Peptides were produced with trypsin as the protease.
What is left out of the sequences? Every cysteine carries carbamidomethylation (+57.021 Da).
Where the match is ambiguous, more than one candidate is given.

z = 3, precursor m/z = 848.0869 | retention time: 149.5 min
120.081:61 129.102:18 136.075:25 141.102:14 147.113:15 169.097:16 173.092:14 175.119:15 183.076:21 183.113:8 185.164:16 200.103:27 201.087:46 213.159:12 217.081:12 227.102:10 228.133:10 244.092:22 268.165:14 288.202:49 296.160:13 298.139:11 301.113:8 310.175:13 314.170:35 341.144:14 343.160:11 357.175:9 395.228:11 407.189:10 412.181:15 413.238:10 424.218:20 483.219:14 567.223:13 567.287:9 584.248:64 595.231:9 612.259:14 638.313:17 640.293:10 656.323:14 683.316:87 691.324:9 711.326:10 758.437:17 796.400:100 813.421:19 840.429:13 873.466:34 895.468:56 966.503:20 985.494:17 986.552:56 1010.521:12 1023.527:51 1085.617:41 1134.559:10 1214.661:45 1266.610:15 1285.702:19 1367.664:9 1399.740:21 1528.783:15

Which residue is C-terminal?
Lysine, written K.

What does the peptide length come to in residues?
Number of residues: 23.

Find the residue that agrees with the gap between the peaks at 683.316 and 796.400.
Difference 113.084, in line with leucine or isoleucine (L/I) (residue mass 113.084).

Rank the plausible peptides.
#1 ESIVNELTTAFADQGAVIVCNYK, secure, 98%

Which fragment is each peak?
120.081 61 imm(F)
129.102 18 y1-H2O
136.075 25 imm(Y)
141.102 14 unassigned
147.113 15 y1
169.097 16 unassigned
173.092 14 unassigned
175.119 15 unassigned
183.076 21 unassigned
183.113 8 unassigned
185.164 16 unassigned
200.103 27 unassigned
201.087 46 unassigned
213.159 12 unassigned
217.081 12 b2
227.102 10 unassigned
228.133 10 internal GAV
244.092 22 unassigned
268.165 14 unassigned
288.202 49 unassigned
296.160 13 unassigned
298.139 11 unassigned
301.113 8 internal DQG
310.175 13 y2
314.170 35 unassigned
341.144 14 unassigned
343.160 11 internal VNE
357.175 9 internal NEL
395.228 11 unassigned
407.189 10 y3-NH3
412.181 15 unassigned
413.238 10 unassigned
424.218 20 y3
483.219 14 unassigned
567.223 13 y4-NH3
567.287 9 unassigned
584.248 64 y4
595.231 9 unassigned
612.259 14 unassigned
638.313 17 unassigned
640.293 10 unassigned
656.323 14 unassigned
683.316 87 y5
691.324 9 unassigned
711.326 10 unassigned
758.437 17 unassigned
796.400 100 y6
813.421 19 unassigned
840.429 13 unassigned
873.466 34 unassigned
895.468 56 y7
966.503 20 y8
985.494 17 unassigned
986.552 56 unassigned
1010.521 12 unassigned
1023.527 51 y9
1085.617 41 unassigned
1134.559 10 y10-NH3
1214.661 45 unassigned
1266.610 15 y11
1285.702 19 unassigned
1367.664 9 unassigned
1399.740 21 unassigned
1528.783 15 unassigned

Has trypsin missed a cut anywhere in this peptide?
It has none.

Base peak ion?
m/z 796.400 represents y6, namely the last 6 residues (IVCNYK), charge 1+.